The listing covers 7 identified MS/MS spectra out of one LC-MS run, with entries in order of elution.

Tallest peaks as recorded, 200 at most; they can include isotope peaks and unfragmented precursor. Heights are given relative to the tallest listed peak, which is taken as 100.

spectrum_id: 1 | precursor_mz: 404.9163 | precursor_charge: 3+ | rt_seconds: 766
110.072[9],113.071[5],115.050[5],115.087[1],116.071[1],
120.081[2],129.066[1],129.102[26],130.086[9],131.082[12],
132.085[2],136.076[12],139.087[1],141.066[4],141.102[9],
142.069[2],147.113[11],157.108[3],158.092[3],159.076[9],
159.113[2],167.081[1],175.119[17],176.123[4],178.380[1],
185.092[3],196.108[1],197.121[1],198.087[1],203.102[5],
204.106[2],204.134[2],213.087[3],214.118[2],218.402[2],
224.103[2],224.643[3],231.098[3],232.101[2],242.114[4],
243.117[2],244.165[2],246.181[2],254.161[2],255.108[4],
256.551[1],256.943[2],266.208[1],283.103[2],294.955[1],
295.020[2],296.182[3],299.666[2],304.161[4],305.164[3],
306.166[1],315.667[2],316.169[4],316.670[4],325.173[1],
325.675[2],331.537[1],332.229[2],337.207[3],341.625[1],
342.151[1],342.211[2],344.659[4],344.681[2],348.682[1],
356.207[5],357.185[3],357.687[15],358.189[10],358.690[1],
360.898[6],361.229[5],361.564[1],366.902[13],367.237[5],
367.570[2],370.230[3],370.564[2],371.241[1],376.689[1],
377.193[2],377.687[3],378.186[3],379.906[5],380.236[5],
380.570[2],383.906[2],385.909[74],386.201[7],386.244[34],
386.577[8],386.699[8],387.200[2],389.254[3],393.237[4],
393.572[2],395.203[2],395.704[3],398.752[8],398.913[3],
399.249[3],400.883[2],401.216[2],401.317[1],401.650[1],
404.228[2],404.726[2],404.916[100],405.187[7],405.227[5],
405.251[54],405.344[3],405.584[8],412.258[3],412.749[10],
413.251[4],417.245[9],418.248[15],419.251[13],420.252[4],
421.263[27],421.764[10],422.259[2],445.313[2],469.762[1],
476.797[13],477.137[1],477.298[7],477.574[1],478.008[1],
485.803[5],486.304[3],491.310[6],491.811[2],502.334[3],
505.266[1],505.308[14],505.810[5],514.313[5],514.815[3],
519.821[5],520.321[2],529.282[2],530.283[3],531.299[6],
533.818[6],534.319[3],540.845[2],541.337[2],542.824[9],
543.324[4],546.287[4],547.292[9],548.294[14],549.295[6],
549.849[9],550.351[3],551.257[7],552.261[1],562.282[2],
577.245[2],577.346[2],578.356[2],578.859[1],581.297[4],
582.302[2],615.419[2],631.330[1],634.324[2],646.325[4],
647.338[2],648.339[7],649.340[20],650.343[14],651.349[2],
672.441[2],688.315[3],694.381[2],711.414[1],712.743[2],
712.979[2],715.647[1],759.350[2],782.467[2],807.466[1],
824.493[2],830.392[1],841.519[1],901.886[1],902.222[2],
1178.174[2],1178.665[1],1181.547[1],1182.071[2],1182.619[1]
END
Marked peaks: 147.113: y1 +K; 389.254: y2 +K[+114.0429]; 502.334: y3 +I; 615.419: y4 +L; 672.441: y5 +G; 157.108: b2^2 +RR; 299.666: b5^2 +PMG; 711.414: b6 +L; 356.207: b6^2; 824.493: b7 +I; 412.749: b7^2; 533.818: b8^2 +K[+114.0429]; 129.102: y1-H2O; 130.086: y1-NH3; 371.241: y2-H2O; 296.182: b2-NH3; 393.237: b3-NH3; 197.121: b3-NH3^2; 581.297: b5-NH3; 694.381: b6-NH3; 807.466: b7-NH3; 398.913: precursor-H2O^3; 404.916: precursor^3; 399.249: precursor-H2O^3 13C; 405.251: precursor^3 13C; 405.584: precursor^3 13C2; 413.251: b7^2 13C; 534.319: b8^2 13C; 582.302: b5-NH3 13C
Matches: {"RRPMGLIK[+114.0429]K": "probable, 90%"}
Mass error: -1.2 ppm
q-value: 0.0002
Organism: Phaffia rhodozyma

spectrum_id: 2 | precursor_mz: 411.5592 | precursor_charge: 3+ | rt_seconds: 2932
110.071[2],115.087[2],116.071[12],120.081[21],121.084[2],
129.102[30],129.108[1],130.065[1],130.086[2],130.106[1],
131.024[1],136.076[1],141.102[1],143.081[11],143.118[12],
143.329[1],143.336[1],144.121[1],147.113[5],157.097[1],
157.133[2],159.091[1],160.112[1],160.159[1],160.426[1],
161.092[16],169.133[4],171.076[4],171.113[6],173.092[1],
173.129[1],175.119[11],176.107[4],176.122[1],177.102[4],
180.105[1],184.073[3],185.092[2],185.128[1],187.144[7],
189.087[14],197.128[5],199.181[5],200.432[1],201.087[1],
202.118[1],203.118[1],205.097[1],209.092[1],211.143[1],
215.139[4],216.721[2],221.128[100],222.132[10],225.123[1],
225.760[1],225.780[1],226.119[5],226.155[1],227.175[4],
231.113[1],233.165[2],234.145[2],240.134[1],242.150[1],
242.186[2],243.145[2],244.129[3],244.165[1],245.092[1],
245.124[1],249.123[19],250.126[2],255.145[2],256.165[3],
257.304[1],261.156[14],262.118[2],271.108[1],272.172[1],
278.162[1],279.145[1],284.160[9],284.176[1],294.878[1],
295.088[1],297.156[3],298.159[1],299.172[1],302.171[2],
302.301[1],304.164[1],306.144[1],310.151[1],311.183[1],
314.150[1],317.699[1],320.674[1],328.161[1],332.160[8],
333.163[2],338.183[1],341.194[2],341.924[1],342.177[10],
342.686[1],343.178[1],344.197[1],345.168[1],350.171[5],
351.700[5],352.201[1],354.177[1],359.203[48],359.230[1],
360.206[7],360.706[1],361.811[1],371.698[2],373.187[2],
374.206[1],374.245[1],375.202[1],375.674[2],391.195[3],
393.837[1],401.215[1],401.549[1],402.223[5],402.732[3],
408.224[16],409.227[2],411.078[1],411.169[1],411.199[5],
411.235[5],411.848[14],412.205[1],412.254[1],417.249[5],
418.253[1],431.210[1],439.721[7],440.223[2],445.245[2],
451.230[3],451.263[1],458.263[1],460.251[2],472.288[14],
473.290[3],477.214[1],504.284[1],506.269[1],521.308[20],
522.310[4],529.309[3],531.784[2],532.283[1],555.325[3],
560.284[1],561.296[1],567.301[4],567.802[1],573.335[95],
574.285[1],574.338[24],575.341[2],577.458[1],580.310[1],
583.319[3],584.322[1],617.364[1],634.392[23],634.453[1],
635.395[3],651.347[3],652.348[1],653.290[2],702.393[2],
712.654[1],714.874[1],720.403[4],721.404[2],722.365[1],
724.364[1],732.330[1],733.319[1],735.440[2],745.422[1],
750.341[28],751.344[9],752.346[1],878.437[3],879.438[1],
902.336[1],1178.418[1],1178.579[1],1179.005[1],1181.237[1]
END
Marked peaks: 175.119: y1 +R; 304.164: y2 +E; 451.230: y3 +F; 226.119: y3^2; 653.290: y5 +SD; 750.341: y6 +P; 375.674: y6^2; 878.437: y7 +K; 439.721: y7^2; 531.784: y9^2 +AI; 567.301: y10^2 +A; 171.113: b2 +VA; 242.150: b3 +A; 732.330: y6-H2O; 733.319: y6-NH3; 431.210: y7-NH3^2; 233.165: b5-H2O^2; 143.118: a2; 120.081: F immonium; 121.084: F immonium 13C; 144.121: a2 13C; 176.122: y1 13C; 440.223: y7^2 13C; 532.283: y9^2 13C; 567.802: y10^2 13C; 751.344: y6 13C; 752.346: y6 13C2; 879.438: y7 13C
Matches: {"VAAIKPSDFER": "probable, 90%"}
Mass error: -0.3 ppm
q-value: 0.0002
Organism: Phaffia rhodozyma
Probable co-eluting peptide: STLLFNK (2+), giving 147.113: y1; 189.087: b2; 261.156: y2; 302.171: b3; 408.224: y3; 521.308: y4; 634.392: y5; 735.440: y6

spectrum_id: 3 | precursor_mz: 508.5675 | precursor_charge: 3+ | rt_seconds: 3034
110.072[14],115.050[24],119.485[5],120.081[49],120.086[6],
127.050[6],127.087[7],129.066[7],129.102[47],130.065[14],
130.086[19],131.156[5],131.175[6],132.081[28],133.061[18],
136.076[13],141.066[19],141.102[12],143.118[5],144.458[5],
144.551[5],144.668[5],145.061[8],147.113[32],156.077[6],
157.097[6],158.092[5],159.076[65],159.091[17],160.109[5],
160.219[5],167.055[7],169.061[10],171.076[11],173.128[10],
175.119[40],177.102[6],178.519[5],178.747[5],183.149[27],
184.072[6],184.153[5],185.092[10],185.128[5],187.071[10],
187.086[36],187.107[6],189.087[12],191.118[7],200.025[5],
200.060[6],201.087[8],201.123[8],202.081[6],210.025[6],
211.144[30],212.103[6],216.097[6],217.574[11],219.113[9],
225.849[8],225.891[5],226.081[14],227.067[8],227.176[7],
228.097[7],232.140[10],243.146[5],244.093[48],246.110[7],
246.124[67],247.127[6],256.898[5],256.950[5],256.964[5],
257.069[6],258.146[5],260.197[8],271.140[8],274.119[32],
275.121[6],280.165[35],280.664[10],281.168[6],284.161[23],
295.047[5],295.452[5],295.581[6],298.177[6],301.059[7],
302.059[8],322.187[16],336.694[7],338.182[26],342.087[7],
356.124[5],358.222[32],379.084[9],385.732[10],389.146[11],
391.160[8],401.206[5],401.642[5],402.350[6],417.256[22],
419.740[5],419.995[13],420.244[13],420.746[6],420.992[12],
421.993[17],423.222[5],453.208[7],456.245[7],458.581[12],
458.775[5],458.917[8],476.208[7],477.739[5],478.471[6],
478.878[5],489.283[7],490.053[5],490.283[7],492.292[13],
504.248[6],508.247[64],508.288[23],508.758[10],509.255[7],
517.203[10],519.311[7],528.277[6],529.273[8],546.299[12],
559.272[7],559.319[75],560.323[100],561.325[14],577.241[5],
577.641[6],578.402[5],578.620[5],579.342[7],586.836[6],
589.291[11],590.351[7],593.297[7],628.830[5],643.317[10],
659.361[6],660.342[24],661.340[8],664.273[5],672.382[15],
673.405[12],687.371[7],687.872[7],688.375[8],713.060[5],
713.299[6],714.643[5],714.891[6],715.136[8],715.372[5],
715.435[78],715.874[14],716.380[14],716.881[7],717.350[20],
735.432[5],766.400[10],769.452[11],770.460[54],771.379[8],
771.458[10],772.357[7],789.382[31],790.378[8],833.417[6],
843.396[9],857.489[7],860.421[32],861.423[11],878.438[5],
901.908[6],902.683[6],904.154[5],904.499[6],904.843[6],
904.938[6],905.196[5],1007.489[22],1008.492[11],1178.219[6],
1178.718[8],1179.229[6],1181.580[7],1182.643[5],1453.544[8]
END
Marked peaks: 175.119: y1 +R; 417.256: y2 +K[+114.0429]; 546.299: y3 +E; 660.342: y4 +N; 789.382: y5 +E; 860.421: y6 +A; 1007.489: y7 +F; 504.248: y7^2; 274.119: b2 +SW; 389.146: b3 +D; 517.203: b4 +Q; 664.273: b5 +F; 158.092: y1-NH3; 529.273: y3-NH3; 643.317: y4-NH3; 771.379: y5-H2O; 772.357: y5-NH3; 843.396: y6-NH3; 559.272: y8-H2O^2; 246.124: a2; 391.160: internal DQF; 577.241: internal WDQF; 120.081: F immonium; 159.091: W immonium; 247.127: a2 13C; 275.121: b2 13C; 661.340: y4 13C; 861.423: y6 13C; 1008.492: y7 13C
Matches: {"SWDQFAENEK[+114.0429]R": "confident, 99%"}
Mass error: +0.4 ppm
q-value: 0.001
Organism: Phaffia rhodozyma
Probable co-eluting peptide: TGSPLPSLSR (2+), giving 159.076: b2; 246.110: b3; 456.245: b5; 559.319: y5; 769.452: y7

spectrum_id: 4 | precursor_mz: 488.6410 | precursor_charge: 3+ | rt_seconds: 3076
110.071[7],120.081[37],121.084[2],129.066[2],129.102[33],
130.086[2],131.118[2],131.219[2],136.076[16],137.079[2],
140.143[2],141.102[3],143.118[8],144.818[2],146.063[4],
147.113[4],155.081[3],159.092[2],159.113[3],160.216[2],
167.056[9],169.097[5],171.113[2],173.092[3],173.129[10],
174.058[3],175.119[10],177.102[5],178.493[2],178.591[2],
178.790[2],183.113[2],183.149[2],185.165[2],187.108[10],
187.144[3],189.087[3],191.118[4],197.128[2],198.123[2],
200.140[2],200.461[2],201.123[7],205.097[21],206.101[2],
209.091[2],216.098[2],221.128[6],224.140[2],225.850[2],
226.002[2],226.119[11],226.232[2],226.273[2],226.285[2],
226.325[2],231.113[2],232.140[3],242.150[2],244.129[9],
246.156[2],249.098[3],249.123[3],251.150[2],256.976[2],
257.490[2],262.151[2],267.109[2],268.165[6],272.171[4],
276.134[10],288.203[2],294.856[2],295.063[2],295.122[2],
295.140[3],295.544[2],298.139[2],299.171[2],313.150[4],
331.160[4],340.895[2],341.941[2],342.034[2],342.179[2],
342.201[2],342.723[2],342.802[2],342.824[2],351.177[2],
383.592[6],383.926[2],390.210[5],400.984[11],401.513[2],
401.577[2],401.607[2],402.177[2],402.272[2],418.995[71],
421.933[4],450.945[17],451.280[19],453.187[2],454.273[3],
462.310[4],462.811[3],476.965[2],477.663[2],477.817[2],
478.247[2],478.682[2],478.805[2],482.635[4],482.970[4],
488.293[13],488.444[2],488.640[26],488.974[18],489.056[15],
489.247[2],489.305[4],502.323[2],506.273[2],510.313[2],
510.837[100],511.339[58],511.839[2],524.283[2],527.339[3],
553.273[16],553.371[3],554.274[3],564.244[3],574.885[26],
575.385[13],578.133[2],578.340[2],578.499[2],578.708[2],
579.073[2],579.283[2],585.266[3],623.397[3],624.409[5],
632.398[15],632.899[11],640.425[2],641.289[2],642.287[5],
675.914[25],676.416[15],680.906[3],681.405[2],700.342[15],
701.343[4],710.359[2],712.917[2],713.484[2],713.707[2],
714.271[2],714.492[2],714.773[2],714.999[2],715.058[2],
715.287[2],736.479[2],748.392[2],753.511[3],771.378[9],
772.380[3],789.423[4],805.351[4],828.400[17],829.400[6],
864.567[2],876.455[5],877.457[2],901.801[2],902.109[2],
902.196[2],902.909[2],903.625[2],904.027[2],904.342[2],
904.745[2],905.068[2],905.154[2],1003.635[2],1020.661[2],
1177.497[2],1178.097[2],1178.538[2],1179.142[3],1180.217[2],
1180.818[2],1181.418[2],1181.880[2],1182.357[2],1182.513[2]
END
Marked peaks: 175.119: y1 +R; 272.171: y2 +P; 527.339: y4 +VR; 640.425: y5 +L; 753.511: y6 +L; 462.310: y8^2 +AV; 1020.661: y9 +P; 510.837: y9^2; 574.885: y10^2 +K; 383.592: y10^3; 632.398: y11^2 +D; 421.933: y11^3; 675.914: y12^2 +S; 450.945: y12^3; 201.123: b2 +LS; 510.313: y4-NH3; 623.397: y5-NH3; 736.479: y6-NH3; 1003.635: y9-NH3; 502.323: y9-NH3^2; 183.113: b2-H2O; 298.139: b3-H2O; 262.151: b5-H2O^2; 173.129: a2; 482.635: precursor-H2O^3; 488.640: precursor^3; 268.165: internal PAV; 313.150: internal SDK-H2O; 331.160: internal SDK; 383.926: y10^3 13C; 451.280: y12^3 13C; 462.811: y8^2 13C; 482.970: precursor-H2O^3 13C; 488.974: precursor^3 13C; 489.305: precursor^3 13C2; 511.339: y9^2 13C; 511.839: y9^2 13C2; 575.385: y10^2 13C; 632.899: y11^2 13C; 676.416: y12^2 13C
Matches: {"LSDKPAVLLVRPR": "confident, 99%"}
Mass error: +1.9 ppm
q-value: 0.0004
Probable co-eluting peptide: FGAFYQSR (2+), giving 205.097: b2; 276.134: b3; 390.210: y3; 553.273: y4; 700.342: y5; 771.378: y6; 828.400: y7

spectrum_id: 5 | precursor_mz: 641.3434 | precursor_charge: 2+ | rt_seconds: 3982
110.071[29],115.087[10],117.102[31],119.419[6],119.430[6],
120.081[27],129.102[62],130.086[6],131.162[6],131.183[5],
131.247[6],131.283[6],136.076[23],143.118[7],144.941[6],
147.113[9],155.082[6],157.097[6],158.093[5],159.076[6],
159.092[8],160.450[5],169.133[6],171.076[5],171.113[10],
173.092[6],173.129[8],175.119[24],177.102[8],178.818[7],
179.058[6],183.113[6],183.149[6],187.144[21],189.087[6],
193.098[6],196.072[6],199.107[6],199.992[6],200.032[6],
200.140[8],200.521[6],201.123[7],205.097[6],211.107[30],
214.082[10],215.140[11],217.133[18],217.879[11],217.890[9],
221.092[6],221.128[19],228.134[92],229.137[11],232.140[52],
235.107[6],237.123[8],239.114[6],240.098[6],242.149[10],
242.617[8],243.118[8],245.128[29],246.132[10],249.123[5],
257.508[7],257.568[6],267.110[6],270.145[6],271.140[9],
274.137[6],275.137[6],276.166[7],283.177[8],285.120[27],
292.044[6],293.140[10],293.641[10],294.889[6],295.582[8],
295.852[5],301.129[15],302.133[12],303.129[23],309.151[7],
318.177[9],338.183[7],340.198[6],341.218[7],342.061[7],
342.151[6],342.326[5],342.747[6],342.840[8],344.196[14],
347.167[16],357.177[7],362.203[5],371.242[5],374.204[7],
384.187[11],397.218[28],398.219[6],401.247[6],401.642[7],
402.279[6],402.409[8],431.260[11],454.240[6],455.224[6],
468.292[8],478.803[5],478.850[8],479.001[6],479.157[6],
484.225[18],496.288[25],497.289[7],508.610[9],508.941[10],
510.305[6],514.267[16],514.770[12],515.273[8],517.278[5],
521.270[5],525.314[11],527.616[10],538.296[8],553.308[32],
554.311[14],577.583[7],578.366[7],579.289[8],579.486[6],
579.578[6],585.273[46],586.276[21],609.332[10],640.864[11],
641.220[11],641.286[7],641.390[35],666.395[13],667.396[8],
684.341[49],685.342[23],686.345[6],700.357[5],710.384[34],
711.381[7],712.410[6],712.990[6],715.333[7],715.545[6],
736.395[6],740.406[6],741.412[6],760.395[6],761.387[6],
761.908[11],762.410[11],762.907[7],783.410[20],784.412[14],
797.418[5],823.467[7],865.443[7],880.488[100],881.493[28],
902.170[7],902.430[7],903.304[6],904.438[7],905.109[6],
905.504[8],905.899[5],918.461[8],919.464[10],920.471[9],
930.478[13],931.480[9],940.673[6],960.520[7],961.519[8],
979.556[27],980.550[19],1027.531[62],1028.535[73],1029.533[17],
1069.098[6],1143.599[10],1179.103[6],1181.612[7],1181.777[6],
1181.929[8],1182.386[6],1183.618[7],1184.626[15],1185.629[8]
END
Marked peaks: 175.119: y1 +R; 276.166: y2 +T; 538.296: y4 +YV; 609.332: y5 +A; 710.384: y6 +T; 823.467: y7 +L; 880.488: y8 +G; 979.556: y9 +V; 303.129: b4; 158.093: y1-NH3; 521.270: y4-NH3; 214.082: b3-H2O; 285.120: b4-H2O; 384.187: b5-H2O; 275.137: a4; 136.076: Y immonium; 711.381: y6 13C; 881.493: y8 13C
Matches: {"GSSAVGLTAYVTR": "confident, 99%"}
Mass error: -0.2 ppm
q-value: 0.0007
Organism: Phaffia rhodozyma

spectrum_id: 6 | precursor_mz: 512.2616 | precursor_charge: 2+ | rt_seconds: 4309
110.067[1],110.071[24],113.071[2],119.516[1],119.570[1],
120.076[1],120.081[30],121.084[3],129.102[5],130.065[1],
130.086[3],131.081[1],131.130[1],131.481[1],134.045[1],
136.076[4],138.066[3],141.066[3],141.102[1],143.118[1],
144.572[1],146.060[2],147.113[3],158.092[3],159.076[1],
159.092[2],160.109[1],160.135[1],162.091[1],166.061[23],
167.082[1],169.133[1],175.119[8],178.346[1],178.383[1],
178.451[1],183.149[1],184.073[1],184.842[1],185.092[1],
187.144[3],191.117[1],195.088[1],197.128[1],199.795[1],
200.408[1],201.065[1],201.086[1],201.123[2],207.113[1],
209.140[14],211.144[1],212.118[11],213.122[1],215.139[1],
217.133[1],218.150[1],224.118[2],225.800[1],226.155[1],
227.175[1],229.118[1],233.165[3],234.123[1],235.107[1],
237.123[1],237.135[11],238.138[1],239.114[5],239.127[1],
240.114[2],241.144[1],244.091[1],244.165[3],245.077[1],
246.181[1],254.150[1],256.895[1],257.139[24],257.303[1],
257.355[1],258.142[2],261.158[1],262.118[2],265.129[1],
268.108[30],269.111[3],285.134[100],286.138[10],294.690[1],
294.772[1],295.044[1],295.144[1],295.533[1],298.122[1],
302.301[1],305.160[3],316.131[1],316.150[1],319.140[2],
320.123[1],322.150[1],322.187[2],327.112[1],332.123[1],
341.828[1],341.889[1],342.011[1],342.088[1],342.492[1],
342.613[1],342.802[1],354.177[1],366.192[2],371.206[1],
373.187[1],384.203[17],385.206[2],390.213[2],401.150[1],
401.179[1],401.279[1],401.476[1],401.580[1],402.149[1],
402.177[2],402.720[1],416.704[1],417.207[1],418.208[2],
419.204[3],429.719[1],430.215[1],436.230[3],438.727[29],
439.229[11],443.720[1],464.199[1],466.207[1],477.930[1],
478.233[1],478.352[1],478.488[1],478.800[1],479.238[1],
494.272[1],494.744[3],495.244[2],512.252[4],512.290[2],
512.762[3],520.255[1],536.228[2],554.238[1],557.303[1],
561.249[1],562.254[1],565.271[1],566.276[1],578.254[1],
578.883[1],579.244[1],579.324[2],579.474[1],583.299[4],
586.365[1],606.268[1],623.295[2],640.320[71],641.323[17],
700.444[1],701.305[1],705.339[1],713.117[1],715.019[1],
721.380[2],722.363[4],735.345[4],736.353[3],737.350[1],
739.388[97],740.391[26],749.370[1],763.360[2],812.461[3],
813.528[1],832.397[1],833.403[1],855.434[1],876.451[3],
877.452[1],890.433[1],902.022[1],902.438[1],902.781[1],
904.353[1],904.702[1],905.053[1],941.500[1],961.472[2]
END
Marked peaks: 175.119: y1 +R; 322.187: y2 +F; 436.230: y3 +N; 583.299: y4 +F; 640.320: y5 +G; 739.388: y6 +V; 876.451: y7 +H; 438.727: y7^2; 285.134: b2 +FH; 384.203: b3 +V; 158.092: y1-NH3; 305.160: y2-NH3; 419.204: y3-NH3; 566.276: y4-NH3; 623.295: y5-NH3; 722.363: y6-NH3; 430.215: y7-NH3^2; 366.192: b3-H2O; 257.139: a2; 209.140: internal HV-CO; 234.123: internal FN-CO; 237.135: internal HV; 262.118: internal FN; 319.140: internal GFN; 418.208: internal VGFN; 466.207: internal GFNF; 110.071: H immonium; 120.081: F immonium; 121.084: F immonium 13C; 238.138: internal HV 13C; 258.142: a2 13C; 286.138: b2 13C; 385.206: b3 13C; 439.229: y7^2 13C; 641.323: y5 13C; 740.391: y6 13C; 877.452: y7 13C
Matches: {"FHVGFNFR": "confident, 99%"}
Mass error: +0.0 ppm
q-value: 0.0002
Organism: Phaffia rhodozyma

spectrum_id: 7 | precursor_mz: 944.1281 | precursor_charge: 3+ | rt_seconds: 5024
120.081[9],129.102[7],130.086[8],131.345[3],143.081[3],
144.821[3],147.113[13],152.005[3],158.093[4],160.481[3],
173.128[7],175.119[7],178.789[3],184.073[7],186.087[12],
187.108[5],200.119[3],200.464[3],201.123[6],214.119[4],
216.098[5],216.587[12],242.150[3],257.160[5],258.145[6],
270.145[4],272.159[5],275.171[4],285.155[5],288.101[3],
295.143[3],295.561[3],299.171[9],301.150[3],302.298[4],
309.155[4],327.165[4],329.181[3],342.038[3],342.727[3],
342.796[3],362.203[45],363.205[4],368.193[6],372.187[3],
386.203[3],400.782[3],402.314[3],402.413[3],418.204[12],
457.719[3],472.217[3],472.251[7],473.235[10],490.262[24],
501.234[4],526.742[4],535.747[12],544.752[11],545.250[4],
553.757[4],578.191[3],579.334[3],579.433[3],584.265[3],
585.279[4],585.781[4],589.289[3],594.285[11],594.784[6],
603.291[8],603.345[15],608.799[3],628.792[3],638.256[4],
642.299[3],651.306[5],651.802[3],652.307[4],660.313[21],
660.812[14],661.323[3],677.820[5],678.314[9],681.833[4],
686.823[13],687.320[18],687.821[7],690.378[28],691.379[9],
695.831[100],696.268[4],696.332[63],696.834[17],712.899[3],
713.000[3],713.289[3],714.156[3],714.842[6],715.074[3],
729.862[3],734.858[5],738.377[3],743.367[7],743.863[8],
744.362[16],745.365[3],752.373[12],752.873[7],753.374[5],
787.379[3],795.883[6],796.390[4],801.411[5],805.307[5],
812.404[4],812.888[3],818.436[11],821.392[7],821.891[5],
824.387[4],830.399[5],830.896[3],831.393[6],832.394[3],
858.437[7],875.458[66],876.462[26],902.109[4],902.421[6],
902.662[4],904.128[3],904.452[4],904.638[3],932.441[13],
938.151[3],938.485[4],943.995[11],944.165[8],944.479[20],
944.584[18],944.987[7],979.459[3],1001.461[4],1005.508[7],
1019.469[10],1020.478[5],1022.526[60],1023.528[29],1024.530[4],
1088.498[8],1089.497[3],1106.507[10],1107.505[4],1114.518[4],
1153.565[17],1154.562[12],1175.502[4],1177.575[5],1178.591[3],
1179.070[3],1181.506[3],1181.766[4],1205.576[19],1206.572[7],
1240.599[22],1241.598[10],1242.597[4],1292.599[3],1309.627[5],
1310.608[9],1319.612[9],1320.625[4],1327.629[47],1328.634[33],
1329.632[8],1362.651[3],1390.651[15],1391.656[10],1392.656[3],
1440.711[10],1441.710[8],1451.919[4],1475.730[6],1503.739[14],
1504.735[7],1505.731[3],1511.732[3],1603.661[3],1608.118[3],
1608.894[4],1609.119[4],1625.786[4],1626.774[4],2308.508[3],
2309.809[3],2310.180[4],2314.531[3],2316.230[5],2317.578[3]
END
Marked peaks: 147.113: y1 +K; 275.171: y2 +Q; 362.203: y3 +S; 490.262: y4 +Q; 603.345: y5 +L; 690.378: y6 +S; 818.436: y7 +Q; 875.458: y8 +G; 1022.526: y9 +F; 1153.565: y10 +M; 1240.599: y11 +S; 1327.629: y12 +S; 1440.711: y13 +I; 1625.786: y15 +NA; 418.204: b4; 744.362: b7 +PTQ; 831.393: b8 +S; 932.441: b9 +T; 1019.469: b10 +S; 1106.507: b11 +S; 553.757: b11^2; 1205.576: b12 +V; 603.291: b12^2; 1319.612: b13 +N; 660.313: b13^2; 1390.651: b14 +A; 695.831: b14^2; 1503.739: b15 +I; 752.373: b15^2; 795.883: b16^2 +S; 1114.518: b22^2; 129.102: y1-H2O; 130.086: y1-NH3; 257.160: y2-H2O; 258.145: y2-NH3; 472.251: y4-H2O; 473.235: y4-NH3; 801.411: y7-NH3; 858.437: y8-NH3; 1005.508: y9-NH3; 1309.627: y12-H2O; 1310.608: y12-NH3; 457.719: b9-H2O^2; 1001.461: b10-H2O; 501.234: b10-H2O^2; 1088.498: b11-H2O; 544.752: b11-H2O^2; 594.285: b12-H2O^2; 651.306: b13-H2O^2; 686.823: b14-H2O^2; 687.320: b14-NH3^2; 743.367: b15-H2O^2; 743.863: b15-NH3^2; 787.379: b16-NH3^2; 830.399: b17-H2O^2; 904.452: a9; 1177.575: a12; 1362.651: a14; 158.093: internal NA-CO; 173.128: internal IS-CO; 186.087: internal NA; 187.108: internal SV; 201.123: internal IS; 214.119: internal VN; 216.098: internal QS; 242.150: internal LQ; 272.159: internal AIS; 285.155: internal VNA; 299.171: internal NAI; 301.150: internal SVN; 309.155: internal PTQ-H2O; 327.165: internal PTQ; 329.181: internal QSL; 372.187: internal SVNA; 386.203: internal NAIS; 120.081: F immonium; 363.205: y3 13C; 545.250: b11-H2O^2 13C; 594.784: b12-H2O^2 13C; 660.812: b13^2 13C; 687.821: b14-NH3^2 13C; 691.379: y6 13C; 696.332: b14^2 13C; 696.834: b14^2 13C2; 745.365: b7 13C; 752.873: b15^2 13C; 753.374: b15^2 13C2; 796.390: b16^2 13C; 830.896: b17-H2O^2 13C; 832.394: b8 13C; 876.462: y8 13C; 1020.478: b10 13C; 1023.528: y9 13C; 1024.530: y9 13C2; 1089.497: b11-H2O 13C; 1107.505: b11 13C; 1154.562: y10 13C; 1206.572: b12 13C; 1241.598: y11 13C; 1242.597: y11 13C2; 1320.625: b13 13C; 1328.634: y12 13C; 1329.632: y12 13C2; 1391.656: b14 13C; 1392.656: b14 13C2; 1441.710: y13 13C; 1504.735: b15 13C; 1505.731: b15 13C2
Matches: {"SSSRPTQSTSSVNAISSMFGQSLQSQK": "confident, 99%"}
Mass error: +2.2 ppm
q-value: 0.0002
Organism: Phaffia rhodozyma

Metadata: Sample organism: Phaffia rhodozyma. The sample: strain: CBS 6938; genotype: wild type; material: cells; time: 12 h culture; extract: K-ε-GG ubiquitin remnant peptide enrichment. Protein digestion was performed with trypsin. Tandem mass spectra were obtained on Q Exactive HF-X by means of HCD fragmentation.